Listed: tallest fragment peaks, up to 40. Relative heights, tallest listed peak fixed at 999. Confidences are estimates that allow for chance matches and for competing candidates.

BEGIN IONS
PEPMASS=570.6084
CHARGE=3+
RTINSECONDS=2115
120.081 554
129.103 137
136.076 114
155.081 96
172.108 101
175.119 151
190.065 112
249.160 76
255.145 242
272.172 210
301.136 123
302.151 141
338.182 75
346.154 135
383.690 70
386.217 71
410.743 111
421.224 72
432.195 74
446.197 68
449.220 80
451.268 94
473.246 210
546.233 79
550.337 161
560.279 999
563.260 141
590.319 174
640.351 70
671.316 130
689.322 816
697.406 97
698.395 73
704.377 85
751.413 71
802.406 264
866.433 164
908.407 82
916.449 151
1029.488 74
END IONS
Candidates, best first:
  (+57.02)-C(+57.02)KPGFFNLESSNPR (confidence 0.70)
Observed mass: 1708.803 Da
Fragment annotation:
120.081 → F immonium
155.081 → int PG
175.119 → y1
190.065 → a1
255.145 → y2-NH3
272.172 → y2
302.151 → int PGF
346.154 → b2
386.217 → y3
446.197 → b7-NH3 2+
449.220 → int PGFF
473.246 → y4
560.279 → y5
563.260 → int PGFFN
671.316 → y6-H2O
689.322 → y6
802.406 → y7
908.407 → b7
916.449 → y8

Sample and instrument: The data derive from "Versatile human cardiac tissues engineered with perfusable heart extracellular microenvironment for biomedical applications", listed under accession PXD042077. The analysed material came from Sus scrofa domesticus. Porcine hearts decellularized and processed to ECM hydrogel; bottom-up proteomics digestion; LC-MS/MS on Q Exactive HF. Sample details: material: decellularized heart extracellular matrix hydrogel. Proteins were proteolysed with trypsin. Fragmentation: HCD; instrument: Q Exactive HF.